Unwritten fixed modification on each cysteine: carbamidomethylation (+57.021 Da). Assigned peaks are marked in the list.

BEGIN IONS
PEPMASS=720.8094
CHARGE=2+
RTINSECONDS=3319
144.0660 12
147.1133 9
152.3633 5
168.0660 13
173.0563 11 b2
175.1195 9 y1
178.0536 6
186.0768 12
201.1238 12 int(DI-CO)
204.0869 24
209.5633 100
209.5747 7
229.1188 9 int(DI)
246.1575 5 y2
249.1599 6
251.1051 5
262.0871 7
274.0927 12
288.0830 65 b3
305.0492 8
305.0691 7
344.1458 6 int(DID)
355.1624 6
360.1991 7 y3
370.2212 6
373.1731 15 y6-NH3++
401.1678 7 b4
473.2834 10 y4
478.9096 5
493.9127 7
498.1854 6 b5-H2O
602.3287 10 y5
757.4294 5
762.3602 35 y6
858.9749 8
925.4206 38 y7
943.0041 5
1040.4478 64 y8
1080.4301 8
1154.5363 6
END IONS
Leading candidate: N[Deamidated]GDIDYCELNAR, probability 98%
PTMs: deamidation on N1
Explained intensity: 52%
Bonds covered: 10 of 11
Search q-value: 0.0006
Taxon: Mus musculus
Neutral mass: 1439.604 Da
Stretches of unproven order: N1-G2

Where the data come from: The analysed material came from Mus musculus. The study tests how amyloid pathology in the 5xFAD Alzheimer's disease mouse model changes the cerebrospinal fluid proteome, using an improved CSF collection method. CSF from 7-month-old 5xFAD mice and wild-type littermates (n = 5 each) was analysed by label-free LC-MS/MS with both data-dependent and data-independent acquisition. Conditions of this sample: material: cerebrospinal fluid. Proteins were subjected to digestion with trypsin. Instrument: Q Exactive HF (fragmentation by HCD).